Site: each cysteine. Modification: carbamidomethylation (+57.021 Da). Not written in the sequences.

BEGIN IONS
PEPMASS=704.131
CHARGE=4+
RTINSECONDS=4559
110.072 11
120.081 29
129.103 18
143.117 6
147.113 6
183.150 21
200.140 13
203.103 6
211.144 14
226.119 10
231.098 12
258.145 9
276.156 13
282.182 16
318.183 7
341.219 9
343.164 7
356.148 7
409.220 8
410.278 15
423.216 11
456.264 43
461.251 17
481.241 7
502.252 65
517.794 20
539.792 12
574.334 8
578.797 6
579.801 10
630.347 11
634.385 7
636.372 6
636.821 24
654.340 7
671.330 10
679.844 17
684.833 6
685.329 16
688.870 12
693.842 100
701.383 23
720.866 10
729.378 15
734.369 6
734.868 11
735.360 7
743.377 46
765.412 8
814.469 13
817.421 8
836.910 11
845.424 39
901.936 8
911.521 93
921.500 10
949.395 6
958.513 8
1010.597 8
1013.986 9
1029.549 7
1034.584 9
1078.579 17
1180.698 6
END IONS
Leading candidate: TELHLNHLAENNVFGIVPLAKPEEK via the M+1 peak (highly likely, 90%)
Modified residues: none
Share of listed intensity explained: 74%
Bonds covered: 19 of 24
Protein: Unconventional myosin-XVIIIa (MYO18A, Q92614)
Protein's organism: Homo sapiens
Labelled peaks:
110.07,immonium H
120.08,immonium F
129.10,y1-H2O
147.11,y1
183.15,internal PL-CO
200.14,internal AK
203.10,y3²⁺
211.14,internal PL
231.10,b2
258.15,y2-H2O
276.16,y2
282.18,internal PLA
318.18,internal FGI
356.15,internal PEE
410.28,internal PLAK
423.22,b7²⁺
456.26,y8²⁺
481.24,b4
502.25,y4
579.80,b10²⁺
630.35,y5
636.37,internal PLAKPE
636.82,b11²⁺
684.83,b12-H2O²⁺
685.33,b12-NH3²⁺
693.84,b12²⁺
701.38,y6
734.37,b13-H2O²⁺
734.87,b13-NH3²⁺
743.38,b13²⁺
814.47,y7
836.91,b15-NH3²⁺
845.42,b7
911.52,y8
958.51,b8
1010.60,y9
1029.55,b9
1180.70,y11

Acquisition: The sample was prepared from Homo sapiens. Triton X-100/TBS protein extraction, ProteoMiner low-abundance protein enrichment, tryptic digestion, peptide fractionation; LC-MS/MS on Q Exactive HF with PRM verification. Sample conditions: material: kidney tissue; method: LC-MS/MS, Q Exactive HF. Protease for the digest: trypsin. Acquired with HCD fragmentation.